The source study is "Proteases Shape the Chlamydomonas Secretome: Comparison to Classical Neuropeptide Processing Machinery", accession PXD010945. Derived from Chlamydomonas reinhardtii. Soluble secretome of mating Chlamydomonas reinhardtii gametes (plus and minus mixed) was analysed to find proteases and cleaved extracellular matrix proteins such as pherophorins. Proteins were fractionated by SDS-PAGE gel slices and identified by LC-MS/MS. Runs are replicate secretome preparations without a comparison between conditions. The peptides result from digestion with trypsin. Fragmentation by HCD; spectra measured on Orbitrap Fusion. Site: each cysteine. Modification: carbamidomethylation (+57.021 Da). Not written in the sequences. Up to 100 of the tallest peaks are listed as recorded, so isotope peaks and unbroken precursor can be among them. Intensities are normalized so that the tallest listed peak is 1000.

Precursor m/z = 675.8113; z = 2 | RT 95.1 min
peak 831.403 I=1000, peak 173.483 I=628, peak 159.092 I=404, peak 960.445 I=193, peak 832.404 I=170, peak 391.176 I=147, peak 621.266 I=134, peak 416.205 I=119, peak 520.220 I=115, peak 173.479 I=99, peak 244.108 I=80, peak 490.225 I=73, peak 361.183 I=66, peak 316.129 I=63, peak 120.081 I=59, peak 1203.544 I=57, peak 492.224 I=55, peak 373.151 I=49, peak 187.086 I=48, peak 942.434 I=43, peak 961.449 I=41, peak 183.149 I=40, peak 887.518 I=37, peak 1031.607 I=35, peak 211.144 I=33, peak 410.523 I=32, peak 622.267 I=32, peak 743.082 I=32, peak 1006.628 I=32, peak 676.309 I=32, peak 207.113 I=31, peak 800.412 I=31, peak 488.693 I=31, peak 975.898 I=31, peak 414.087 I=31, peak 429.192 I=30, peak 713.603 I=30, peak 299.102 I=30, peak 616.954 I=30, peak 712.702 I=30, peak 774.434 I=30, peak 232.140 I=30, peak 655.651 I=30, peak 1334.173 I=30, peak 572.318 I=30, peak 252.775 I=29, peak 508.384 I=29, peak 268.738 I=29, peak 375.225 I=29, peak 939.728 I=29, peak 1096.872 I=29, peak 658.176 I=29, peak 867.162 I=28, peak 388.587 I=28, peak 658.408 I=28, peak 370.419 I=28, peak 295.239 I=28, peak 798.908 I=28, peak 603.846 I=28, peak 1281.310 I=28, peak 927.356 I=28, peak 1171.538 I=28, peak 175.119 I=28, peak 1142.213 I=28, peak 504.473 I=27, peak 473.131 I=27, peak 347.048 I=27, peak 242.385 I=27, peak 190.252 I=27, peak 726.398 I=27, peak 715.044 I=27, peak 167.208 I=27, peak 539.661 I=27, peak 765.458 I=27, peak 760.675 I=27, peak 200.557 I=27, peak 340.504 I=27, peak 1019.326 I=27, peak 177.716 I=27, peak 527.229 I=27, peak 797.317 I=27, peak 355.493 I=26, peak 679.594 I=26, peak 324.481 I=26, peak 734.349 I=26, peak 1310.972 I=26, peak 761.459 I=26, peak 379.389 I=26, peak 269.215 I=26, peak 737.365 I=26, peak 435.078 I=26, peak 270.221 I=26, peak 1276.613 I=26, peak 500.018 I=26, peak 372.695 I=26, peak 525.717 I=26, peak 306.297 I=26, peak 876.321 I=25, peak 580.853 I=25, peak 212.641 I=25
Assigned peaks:
120.08  Imm-F
159.09  Imm-W
175.12  y1
183.15  int. PI-CO
187.09  b2-H2O
211.14  int. PI
232.14  y2
244.11  int. GW
316.13  int. WE
361.18  y3
373.15  int. GWE
391.18  b3
416.21  y7²⁺
490.23  y4
492.22  a4
520.22  b4
621.27  y5
622.27  y5 M+1
734.35  y6
831.40  y7
832.40  y7 M+1
942.43  y8-H2O
960.45  y8
961.45  y8 M+1
1203.54  y10
Best match: FGWEPIMEEGR (prob. 99%)
PTMs: none; Error: +0.5 ppm; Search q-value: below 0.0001; Protein's organism: Chlamydomonas reinhardtii; Measured neutral mass: 1349.608 Da; Order not fixed by the main ion series: G2-W3